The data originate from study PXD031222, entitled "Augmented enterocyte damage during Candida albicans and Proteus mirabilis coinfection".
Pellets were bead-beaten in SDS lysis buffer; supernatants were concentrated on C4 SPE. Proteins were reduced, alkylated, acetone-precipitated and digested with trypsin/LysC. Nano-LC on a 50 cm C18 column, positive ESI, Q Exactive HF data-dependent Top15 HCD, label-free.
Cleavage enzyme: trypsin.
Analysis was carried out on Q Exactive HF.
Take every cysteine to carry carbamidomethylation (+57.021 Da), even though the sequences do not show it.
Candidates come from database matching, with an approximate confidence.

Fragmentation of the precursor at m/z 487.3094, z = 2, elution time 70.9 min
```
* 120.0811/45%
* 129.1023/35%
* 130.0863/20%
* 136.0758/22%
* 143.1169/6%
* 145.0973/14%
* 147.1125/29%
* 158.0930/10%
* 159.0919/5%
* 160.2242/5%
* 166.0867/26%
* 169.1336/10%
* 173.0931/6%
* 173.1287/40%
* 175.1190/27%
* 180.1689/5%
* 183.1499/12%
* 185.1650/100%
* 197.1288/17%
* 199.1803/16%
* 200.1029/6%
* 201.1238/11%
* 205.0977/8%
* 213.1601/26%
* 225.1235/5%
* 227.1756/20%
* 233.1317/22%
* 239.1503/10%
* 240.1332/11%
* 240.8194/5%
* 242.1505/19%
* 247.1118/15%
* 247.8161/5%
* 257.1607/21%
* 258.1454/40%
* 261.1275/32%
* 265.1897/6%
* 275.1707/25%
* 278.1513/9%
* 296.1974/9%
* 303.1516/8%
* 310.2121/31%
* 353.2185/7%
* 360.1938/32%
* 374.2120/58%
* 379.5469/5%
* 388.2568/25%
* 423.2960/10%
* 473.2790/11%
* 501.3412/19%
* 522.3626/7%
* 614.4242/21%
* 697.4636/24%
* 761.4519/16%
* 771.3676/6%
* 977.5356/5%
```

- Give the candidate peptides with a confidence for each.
  - LVM[Oxidation]LLLQK | very strong, 99%

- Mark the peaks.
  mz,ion
129.1023,y(1)-H2O
130.0863,y(1)-NH3
147.1125,y(1)
185.1650,a(2)
213.1601,b(2)
257.1607,y(2)-H2O
258.1454,y(2)-NH3
275.1707,y(2)
296.1974,b(3)-CH4SO
360.1938,b(3)
374.2120,M[Oxidation]LL internal
388.2568,y(3)
473.2790,b(4)
501.3412,y(4)
522.3626,b(5)-CH4SO
614.4242,y(5)
697.4636,y(6)-CH4SO
761.4519,y(6)

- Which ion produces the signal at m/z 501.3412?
  That peak, m/z 501.3412, is y(4): the last 4 residues (LLQK), charge 1+.

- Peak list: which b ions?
  b2, b3 and b4.

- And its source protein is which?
  Aspartate--ammonia ligase (asnA, B4F0D5, Proteus mirabilis), residues 300 to 307.

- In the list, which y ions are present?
  y1, y2, y3, y4, y5 and y6.